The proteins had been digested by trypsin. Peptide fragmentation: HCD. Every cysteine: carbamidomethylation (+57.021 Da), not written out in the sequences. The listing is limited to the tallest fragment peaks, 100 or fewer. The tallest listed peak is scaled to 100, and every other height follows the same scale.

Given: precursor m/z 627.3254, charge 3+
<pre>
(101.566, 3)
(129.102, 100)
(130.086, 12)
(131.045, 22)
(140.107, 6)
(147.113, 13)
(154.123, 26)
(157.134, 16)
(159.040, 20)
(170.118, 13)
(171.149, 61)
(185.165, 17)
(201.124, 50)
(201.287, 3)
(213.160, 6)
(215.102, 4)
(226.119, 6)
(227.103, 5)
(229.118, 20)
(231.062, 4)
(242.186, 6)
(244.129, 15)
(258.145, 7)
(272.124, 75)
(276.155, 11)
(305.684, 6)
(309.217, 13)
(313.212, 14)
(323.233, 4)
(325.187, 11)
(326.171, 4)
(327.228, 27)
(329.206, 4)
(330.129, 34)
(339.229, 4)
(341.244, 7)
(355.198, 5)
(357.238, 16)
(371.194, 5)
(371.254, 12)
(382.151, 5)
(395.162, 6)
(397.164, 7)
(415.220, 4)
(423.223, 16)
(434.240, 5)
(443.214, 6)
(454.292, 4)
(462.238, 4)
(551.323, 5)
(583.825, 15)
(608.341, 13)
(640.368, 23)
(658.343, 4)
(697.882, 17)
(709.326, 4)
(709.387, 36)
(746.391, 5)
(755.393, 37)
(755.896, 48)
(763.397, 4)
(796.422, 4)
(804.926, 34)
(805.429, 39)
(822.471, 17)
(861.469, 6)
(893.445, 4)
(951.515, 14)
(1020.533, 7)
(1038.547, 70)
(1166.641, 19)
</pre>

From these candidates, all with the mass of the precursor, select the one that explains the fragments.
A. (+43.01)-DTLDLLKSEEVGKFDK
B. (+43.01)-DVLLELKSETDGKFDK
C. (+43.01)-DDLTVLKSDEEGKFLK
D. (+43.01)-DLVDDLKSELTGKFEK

The peptide is (+43.01)-DLVDDLKSELTGKFEK (D).

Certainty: probable
What each peak is: 147.113 = y1+, 276.155 = y2+, 423.223 = y3+, 551.323 = y4+, 608.341 = y5+, 709.387 = y6+, 355.198 = y6++, 822.471 = y7+, 951.515 = y8+, 1038.547 = y9+, 1166.641 = y10+, 583.825 = y10++, 640.368 = y11++, 697.882 = y12++, 755.393 = y13++, 804.926 = y14++, 861.469 = y15++, 159.040 = b1+, 272.124 = b2+, 371.194 = b3+, 129.102 = y1-H2O+, 130.086 = y1-NH3+, 258.145 = y2-H2O+, 1020.533 = y9-H2O+, 746.391 = y13-H2O++, 796.422 = y14-NH3++, 131.045 = a1+, 244.129 = a2+, 185.165 = LV-CO internal, 201.124 = DL-CO internal, 213.160 = LV internal, 215.102 = VD internal, 229.118 = DL internal, 231.062 = DD internal, 242.186 = LK internal, 330.129 = VDD internal, 434.240 = TGKF internal, 443.214 = LVDD internal, 462.238 = GKFE internal, 755.896 = y13++ iso1, 805.429 = y14++ iso1